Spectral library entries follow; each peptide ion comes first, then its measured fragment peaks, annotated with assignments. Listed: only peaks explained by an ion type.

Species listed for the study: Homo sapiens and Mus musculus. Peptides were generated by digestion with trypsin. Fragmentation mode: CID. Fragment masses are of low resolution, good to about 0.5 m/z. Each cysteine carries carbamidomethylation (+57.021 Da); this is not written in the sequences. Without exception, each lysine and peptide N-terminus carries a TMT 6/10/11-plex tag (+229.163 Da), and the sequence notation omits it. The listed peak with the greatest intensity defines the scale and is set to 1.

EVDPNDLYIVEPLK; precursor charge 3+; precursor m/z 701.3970
  293.95;0.067 [y3^2+]
  506.98;0.071 [b7^2+]
  586.37;0.560 [y3]
  587.27;0.166 [y3 M+1]
  588.45;0.488 [b8^2+]
  645.07;1.000 [b9^2+]
  715.50;0.165 [y4]
  716.45;0.035 [y4 M+1]
  759.10;0.353 [b11^2+]
  814.50;0.110 [y5]
  815.57;0.037 [y5 M+1]
  927.55;0.023 [y6]
  1012.51;0.044 [b7]
  1013.37;0.035 [b7 M+1]
  1175.59;0.058 [b8]
  1288.69;0.027 [b9]
Probability correct: 0.99

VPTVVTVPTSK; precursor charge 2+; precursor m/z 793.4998
  301.29;0.089 [a1]
  329.27;0.280 [b1]
  463.19;0.028 [y2]
  527.38;0.017 [b3]
  626.40;0.052 [b4]
  661.30;0.753 [y4]
  662.32;0.029 [y4 M+1]
  725.51;0.094 [b5]
  760.61;0.071 [y5]
  826.39;0.090 [b6]
  861.53;0.139 [y6]
  925.59;0.199 [b7]
  926.45;0.029 [b7 M+1]
  960.57;0.111 [y7]
  961.70;0.018 [y7 M+1]
  1192.77;0.025 [b10-18]
  1257.95;1.000 [y10]
Probability correct: 0.99

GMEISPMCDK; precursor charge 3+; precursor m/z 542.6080
  326.18;0.106 [y3^2+]
  374.22;0.049 [b5^2+]
  376.29;0.064 [y1]
  413.84;0.077 [b6-18^2+]
  422.70;0.085 [b6^2+]
  431.26;0.020 [y5-18^2+]
  440.42;1.000 [y5^2+]
  483.83;0.111 [y6^2+]
  488.38;0.062 [b7^2+]
  491.32;0.098 [y2]
  568.46;0.039 [b8^2+]
  651.30;0.117 [y3]
  652.30;0.016 [y3 M+1]
  660.28;0.086 [b4]
  661.28;0.011 [b4 M+1]
  747.49;0.531 [b5]
  879.46;0.027 [y5]
  975.47;0.039 [b7]
Probability correct: 0.99

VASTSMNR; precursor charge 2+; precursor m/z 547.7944
  175.09;0.086 [y1]
  272.01;0.059 [y2-17]
  301.31;0.116 [a1]
  329.31;0.299 [b1]
  400.20;0.146 [b2]
  469.38;0.042 [b3-18]
  487.39;0.086 [b3]
  507.37;0.048 [y4]
  539.07;1.000 [parent-18^2+]
  588.27;0.079 [b4]
  608.21;0.050 [y5]
  675.28;0.229 [b5]
  695.17;0.166 [y6]
  766.38;0.557 [y7]
  788.46;0.146 [b6-18]
  806.39;0.235 [b6]
  920.46;0.257 [b7]
Probability correct: 0.99

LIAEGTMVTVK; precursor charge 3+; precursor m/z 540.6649
  338.19;0.074 [y4^2+]
  376.21;0.943 [y1]
  394.91;0.141 [y5-18^2+]
  404.08;0.250 [y5^2+]
  407.87;0.059 [b6^2+]
  464.15;0.056 [b7-18^2+]
  473.13;0.133 [b7^2+]
  475.33;0.339 [y2]
  522.62;1.000 [b8^2+]
  564.51;0.142 [b9-18^2+]
  573.30;0.640 [b9^2+]
  576.44;0.423 [y3]
  613.81;0.869 [b10-18^2+]
  622.93;0.360 [b10^2+]
  675.31;0.098 [y4]
  945.61;0.107 [b7]
Probability correct: 0.99